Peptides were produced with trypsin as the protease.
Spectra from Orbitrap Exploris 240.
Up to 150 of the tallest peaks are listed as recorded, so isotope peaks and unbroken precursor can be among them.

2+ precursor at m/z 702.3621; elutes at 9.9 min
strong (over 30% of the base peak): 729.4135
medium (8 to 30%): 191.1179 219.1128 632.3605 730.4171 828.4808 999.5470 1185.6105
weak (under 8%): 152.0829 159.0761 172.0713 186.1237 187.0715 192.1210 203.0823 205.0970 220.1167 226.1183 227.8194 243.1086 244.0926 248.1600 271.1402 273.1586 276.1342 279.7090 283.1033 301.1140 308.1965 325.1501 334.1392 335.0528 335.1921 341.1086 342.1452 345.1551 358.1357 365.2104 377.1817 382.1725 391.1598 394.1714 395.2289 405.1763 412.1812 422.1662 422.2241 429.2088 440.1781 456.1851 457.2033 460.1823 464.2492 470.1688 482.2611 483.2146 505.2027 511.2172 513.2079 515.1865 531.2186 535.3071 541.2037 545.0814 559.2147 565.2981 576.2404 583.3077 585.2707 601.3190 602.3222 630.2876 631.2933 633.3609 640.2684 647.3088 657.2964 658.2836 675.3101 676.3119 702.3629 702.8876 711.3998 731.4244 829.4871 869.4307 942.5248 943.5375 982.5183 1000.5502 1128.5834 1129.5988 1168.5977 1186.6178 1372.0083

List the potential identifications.
1) AFGEGNVPPLSSTK, 99%

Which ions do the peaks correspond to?
729.4135 → y7
730.4171 → y7 M+1
191.1179 → a2
999.5470 → y10
632.3605 → y6
219.1128 → b2
1185.6105 → y12
828.4808 → y8
276.1342 → b3
422.2241 → y4
187.0715 → GE internal
711.3998 → y7-H2O
1000.5502 → y10 M+1
942.5248 → y9
675.3101 → b7
308.1965 → PPL internal
1186.6178 → y12 M+1
335.1921 → y3
658.2836 → b7-NH3
829.4871 → y8 M+1
244.0926 → GEG internal
559.2147 → b6-NH3
576.2404 → b6
395.2289 → PPLS internal
377.1817 → a4
633.3609 → y6 M+1
657.2964 → b7-H2O
334.1392 → FGE internal
583.3077 → PPLSST internal
358.1357 → GEGN internal
283.1033 → EGN-H2O internal
248.1600 → y2
482.2611 → PPLSS internal
192.1210 → a2 M+1
271.1402 → GNV internal
1128.5834 → y11
391.1598 → FGEG internal
205.0970 → FG internal
301.1140 → EGN internal
365.2104 → y7^2+
405.1763 → b4
172.0713 → GN internal
982.5183 → y10-NH3
535.3071 → y5
731.4244 → y7 M+2
159.0761 → GE-CO internal
676.3119 → b7 M+1
220.1167 → b2 M+1
702.3629 → precursor^2+

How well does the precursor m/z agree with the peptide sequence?
theoretical_mz=702.3619; error=+0.3 ppm.

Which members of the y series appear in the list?
y2, y3, y4, y5, y6, y7, y8, y9, y10, y11 and y12.